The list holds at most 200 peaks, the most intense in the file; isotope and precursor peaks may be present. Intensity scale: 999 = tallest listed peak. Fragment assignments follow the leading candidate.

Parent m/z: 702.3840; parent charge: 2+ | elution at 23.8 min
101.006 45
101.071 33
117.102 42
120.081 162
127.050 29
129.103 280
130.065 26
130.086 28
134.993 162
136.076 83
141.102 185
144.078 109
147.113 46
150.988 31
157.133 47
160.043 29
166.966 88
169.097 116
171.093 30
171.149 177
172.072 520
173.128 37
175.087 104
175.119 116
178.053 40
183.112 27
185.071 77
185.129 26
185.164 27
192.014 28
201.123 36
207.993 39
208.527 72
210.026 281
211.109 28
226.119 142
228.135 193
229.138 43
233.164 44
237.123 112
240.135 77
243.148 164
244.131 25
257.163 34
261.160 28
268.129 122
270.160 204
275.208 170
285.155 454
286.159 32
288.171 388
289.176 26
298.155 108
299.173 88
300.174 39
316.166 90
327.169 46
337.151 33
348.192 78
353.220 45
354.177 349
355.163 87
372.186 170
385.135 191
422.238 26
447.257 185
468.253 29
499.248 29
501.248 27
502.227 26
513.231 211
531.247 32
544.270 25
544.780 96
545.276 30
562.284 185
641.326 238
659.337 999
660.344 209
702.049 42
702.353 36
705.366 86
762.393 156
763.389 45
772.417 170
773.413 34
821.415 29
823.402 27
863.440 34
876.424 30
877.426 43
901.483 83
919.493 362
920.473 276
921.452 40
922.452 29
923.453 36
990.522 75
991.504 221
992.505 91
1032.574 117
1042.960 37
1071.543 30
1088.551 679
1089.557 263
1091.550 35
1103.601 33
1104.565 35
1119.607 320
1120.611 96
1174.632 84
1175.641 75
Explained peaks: 120.081: imm F, 129.103: y1-H2O, 130.086: y1-NH3, 144.078: a2, 147.113: y1, 172.072: b2, 173.128: int LS-CO, 183.112: int LS-H2O, 201.123: int LS, 233.164: int IF-CO, 244.131: int DK, 257.163: a3, 261.160: int IF, 268.129: b3-NH3, 275.208: y2, 285.155: b3, 286.159: b3 M+1, 348.192: int SIF, 354.177: b4-H2O, 355.163: b4-NH3, 372.186: b4, 385.135: int PN[Deamidated]GD, 447.257: y4, 513.231: int PN[Deamidated]GDK, 544.270: y5-H2O, 562.284: y5, 641.326: y6-H2O, 659.337: y6, 660.344: y6 M+1, 772.417: y7, 901.483: y8-H2O, 919.493: y8, 1032.574: y9, 1119.607: y10, 1120.611: y10 M+1
Candidates, best first:
1. NGLSIFLPN[Deamidated]GDKK - confident
Mods: deamidation on N9
Molecular formula: C63H102N16O20
Calculated mass: 1402.7456 Da
Precursor mass error: +5.6 ppm
Explained intensity: 48%
Bond coverage: 10 of 12
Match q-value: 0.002
Precursor neutral mass: 1402.753 Da
Order not shown by the fragments: N1-G2, G10-D11

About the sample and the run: Proteins were digested with trypsin. Spectra from Q Exactive HF, fragmentation method HCD.